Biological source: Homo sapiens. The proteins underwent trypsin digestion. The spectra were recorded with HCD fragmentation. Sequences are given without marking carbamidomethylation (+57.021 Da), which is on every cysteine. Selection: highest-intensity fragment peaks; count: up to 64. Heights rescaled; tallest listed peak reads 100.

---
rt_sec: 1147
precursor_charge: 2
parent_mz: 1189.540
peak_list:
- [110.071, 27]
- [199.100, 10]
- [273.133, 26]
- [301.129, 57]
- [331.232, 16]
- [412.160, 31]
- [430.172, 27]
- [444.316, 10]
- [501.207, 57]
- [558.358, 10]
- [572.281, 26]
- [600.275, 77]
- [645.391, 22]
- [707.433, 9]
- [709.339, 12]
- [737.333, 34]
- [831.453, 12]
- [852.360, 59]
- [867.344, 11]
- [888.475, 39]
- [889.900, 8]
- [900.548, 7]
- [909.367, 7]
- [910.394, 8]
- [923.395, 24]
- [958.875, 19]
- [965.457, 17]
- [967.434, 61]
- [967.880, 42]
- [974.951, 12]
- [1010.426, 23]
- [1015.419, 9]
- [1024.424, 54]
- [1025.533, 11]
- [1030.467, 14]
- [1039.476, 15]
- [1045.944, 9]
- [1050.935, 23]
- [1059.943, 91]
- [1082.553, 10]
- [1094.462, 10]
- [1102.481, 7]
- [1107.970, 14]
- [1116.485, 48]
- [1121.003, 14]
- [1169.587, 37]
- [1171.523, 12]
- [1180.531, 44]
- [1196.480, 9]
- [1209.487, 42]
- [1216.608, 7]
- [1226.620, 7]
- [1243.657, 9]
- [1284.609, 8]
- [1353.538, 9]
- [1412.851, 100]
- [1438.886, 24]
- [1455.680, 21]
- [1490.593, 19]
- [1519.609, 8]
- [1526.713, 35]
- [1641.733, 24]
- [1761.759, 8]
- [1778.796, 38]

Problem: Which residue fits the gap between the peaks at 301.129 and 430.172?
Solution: Gap 129.043: glutamate (E), residue mass 129.043.

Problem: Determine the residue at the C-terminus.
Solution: Residue: lysine (K).

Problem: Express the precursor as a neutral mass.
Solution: 2377.065 Da, which is the difference m/z − 1.00728 multiplied by 2.

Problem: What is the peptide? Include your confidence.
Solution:
* HYEAVHDAGNDSGHGGESNLALK [0.99]

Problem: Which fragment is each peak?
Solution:
ion	m/z
y3	331.232
y4	444.316
y5	558.358
y6	645.391
y8	831.453
y9	888.475
y10	1025.533
y11	1082.553
y12	1169.587
y13	1284.609
y15	1455.680
y16	1526.713
y17	1641.733
y18	1778.796
y18 2+	889.900
y20 2+	974.951
y21 2+	1039.476
y22 2+	1121.003
b2	301.129
b3	430.172
b4	501.207
b5	600.275
b6	737.333
b7	852.360
b8	923.395
b10	1094.462
b11	1209.487
b13	1353.538
b14	1490.593
b17 2+	867.344
b19 2+	967.880
b20 2+	1024.424
b21 2+	1059.943
b22 2+	1116.485
y18-NH3	1761.759
y21-H2O 2+	1030.467
b3-H2O	412.160
b19-H2O 2+	958.875
b20-H2O 2+	1015.419
b21-H2O 2+	1050.935
b22-NH3 2+	1107.970
a2	273.133
a5	572.281
a6	709.339
precursor-H2O 2+	1180.531
imm. H	110.071

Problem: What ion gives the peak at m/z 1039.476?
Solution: The peak at m/z 1039.476 belongs to y21 2+, i.e. the last 21 residues (EAVHDAGNDSGHGGESNLALK), charge 2+.

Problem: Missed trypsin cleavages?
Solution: None present.

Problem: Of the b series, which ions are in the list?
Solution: b2, b3, b4, b5, b6, b7, b8, b10, b11, b13, b14, b17, b19, b20, b21 and b22.